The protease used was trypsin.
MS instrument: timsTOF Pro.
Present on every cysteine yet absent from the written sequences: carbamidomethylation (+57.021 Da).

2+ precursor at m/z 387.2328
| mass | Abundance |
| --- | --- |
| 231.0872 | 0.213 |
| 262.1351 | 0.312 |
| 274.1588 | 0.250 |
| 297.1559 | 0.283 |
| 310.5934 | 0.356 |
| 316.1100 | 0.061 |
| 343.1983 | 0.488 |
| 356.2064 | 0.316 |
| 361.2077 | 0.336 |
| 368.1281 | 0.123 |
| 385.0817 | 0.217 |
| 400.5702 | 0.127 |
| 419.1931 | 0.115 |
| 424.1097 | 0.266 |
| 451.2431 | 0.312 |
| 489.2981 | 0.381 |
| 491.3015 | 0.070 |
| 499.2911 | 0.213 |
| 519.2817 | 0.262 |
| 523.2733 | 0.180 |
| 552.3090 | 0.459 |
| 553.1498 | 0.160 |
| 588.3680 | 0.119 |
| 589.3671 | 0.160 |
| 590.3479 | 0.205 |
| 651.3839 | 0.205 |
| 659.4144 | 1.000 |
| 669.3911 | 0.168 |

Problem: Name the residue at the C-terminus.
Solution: Lysine, K.

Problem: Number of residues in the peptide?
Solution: It contains 7 residues.

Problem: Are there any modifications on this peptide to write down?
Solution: Modifications to report: none.

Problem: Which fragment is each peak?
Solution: 262.14 [y2+ +DK]; 361.21 [y3+ +V]; 489.30 [y4+ +K]; 588.37 [y5+ +V]; 659.41 [y6+ +A]; 343.20 [y3-H2O+]

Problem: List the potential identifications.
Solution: NAVKVDK
Match probability: 90%
Other possibilities: none

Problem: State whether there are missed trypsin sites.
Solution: 1, after K4.

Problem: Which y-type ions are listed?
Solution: y2, y3, y4, y5 and y6.

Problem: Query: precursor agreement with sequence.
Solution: Taking 387.2294 as the calculated m/z, the error equals +8.7 ppm.